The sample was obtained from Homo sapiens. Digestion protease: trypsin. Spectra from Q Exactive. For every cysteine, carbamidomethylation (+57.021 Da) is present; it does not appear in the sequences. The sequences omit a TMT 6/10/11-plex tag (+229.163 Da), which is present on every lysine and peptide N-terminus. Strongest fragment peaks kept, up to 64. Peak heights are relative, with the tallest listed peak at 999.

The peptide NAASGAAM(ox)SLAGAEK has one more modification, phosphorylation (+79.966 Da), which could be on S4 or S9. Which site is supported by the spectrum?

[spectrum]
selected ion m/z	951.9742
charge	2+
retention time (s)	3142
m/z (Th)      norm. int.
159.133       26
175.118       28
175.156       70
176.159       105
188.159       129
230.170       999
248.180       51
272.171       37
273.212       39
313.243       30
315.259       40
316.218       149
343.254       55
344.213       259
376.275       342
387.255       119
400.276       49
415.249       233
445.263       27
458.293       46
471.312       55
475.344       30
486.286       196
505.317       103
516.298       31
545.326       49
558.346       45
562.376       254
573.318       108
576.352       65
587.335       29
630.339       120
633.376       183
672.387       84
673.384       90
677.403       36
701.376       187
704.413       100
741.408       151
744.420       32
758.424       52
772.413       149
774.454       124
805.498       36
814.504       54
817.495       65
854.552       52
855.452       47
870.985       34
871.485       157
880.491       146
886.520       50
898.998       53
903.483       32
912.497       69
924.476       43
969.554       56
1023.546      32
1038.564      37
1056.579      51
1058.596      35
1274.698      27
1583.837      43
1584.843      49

The position is S9, as in NAASGAAM(ox)S(ph)LAGAEK. The ions b5 at 630.339, b6 at 701.376 and b7 at 772.413 fit S9 and not S4.

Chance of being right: 99%
Annotated peaks: 230.170: tag ion, 316.218: a1, 344.213: b1, 376.275: y1, 387.255: a2, 415.249: b2, 458.293: a3, 486.286: b3, 505.317: y2, 545.326: a4, 558.346: y3-H2O, 573.318: b4, 576.352: y3, 630.339: b5, 633.376: y4, 673.384: a6, 701.376: b6, 704.413: y5, 744.420: a7, 772.413: b7, 817.495: y6, 855.452: b8-CH4SO, 886.520: y7-H3PO4